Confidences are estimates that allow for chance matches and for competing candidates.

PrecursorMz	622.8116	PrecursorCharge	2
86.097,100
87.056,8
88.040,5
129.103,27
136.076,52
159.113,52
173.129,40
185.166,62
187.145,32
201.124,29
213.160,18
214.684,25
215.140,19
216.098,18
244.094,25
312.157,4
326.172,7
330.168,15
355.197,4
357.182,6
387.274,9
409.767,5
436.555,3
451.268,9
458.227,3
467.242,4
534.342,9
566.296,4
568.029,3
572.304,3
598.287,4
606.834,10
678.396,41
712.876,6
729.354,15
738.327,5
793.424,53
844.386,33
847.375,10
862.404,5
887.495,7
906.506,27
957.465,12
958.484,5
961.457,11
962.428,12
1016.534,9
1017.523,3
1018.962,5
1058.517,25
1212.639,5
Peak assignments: immonium L/I at 86.097, immonium D at 88.040, immonium Y at 136.076, a(2) at 159.113, int. TID-18 at 312.157, int. TID at 330.168, y(3) at 451.268, y(4) at 566.296, y(5) at 729.354, y(6) at 844.386, y(7) at 957.465, y(8) at 1058.517
Proposed peptides:
* SVTIDYDLYR | very high
Formula: C56H85N13O19 | Calculated mass: 1243.6085 Da | Share of listed intensity explained: 36% | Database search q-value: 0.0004 | Organism: Plasmodium falciparum | Measured neutral mass: 1243.609 Da | Order taken from the database: S1-V2, L8-R10
Looks chimeric with: YPEKQDTVIDGSFIVR (3+, m/z 622.99): y(3) at 387.274, y(4) at 534.342, y(6) at 678.396, y(7) at 793.424, y(8) at 906.506

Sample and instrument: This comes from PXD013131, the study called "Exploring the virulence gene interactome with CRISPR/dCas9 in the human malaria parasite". Sample source (organism): Plasmodium falciparum 3D7. Experimental condition: strain: 3D7. The digest was prepared with trypsin. Which instrument and fragmentation? Q Exactive HF-X and HCD.